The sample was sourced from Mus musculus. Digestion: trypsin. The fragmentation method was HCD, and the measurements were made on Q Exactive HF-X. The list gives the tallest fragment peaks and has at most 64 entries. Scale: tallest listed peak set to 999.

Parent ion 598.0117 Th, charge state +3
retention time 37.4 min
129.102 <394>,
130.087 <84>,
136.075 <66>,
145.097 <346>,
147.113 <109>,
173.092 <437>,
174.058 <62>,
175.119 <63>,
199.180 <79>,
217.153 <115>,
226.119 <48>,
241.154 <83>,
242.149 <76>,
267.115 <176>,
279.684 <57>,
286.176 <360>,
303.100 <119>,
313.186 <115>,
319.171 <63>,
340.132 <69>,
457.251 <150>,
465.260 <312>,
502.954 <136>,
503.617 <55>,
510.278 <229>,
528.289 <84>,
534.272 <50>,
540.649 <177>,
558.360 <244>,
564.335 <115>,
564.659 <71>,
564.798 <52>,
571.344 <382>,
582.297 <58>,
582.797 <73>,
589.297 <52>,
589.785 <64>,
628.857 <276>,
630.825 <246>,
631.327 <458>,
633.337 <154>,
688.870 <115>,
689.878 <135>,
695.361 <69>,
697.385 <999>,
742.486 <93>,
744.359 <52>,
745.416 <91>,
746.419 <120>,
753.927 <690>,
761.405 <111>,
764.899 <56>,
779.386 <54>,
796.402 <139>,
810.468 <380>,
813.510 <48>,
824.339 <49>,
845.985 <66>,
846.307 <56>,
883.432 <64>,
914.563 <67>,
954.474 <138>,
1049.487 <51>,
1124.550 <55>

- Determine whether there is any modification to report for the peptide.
  No reportable modification.

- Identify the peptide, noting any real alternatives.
  TALIHDGLARGIREAAK
Certainty: very strong, 99%

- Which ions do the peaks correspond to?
  697.385 → y13^2+
753.927 → y14^2+
173.092 → b2
129.102 → y1-H2O
571.344 → y11^2+
810.468 → y15^2+
286.176 → b3
145.097 → y3^2+
628.857 → y12^2+
540.649 → y15^3+
633.337 → b6-H2O
502.954 → y14^3+
688.870 → y13-NH3^2+
147.113 → y1
745.416 → y14-NH3^2+
130.087 → y1-NH3
242.149 → internal-GLA
845.985 → y16^2+